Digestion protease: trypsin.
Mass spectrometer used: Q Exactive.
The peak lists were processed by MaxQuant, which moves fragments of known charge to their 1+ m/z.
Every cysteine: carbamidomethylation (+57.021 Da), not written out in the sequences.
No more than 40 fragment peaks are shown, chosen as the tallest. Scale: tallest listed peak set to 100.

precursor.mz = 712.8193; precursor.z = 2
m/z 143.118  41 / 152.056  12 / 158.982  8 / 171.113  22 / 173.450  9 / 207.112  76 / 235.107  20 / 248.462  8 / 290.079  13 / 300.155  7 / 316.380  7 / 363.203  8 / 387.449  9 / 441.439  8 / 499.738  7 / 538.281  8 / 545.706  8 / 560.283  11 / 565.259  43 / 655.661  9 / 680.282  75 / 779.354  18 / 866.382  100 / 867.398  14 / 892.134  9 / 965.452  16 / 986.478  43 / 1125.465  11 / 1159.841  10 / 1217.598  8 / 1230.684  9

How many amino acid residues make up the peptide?
Number of residues: 13.

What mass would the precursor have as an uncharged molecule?
1423.624 Da; that is (m/z − 1.00728) times 2.

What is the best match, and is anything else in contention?
AVECVSVN(deam)SDSTR
Certainty: high

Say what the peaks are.
ion	m/z
a2	143.118
b2	171.113
int EC	290.079
b3	300.155
y3	363.203
y5	565.259
y6	680.282
y7	779.354
y8	866.382
y9	965.452

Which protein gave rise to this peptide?
Ribosome biogenesis protein WDR12 homolog (wdr-12, P91343), residues 213 to 225.

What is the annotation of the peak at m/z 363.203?
It is y3 at m/z 363.203: the last 3 residues (STR), charge 1+.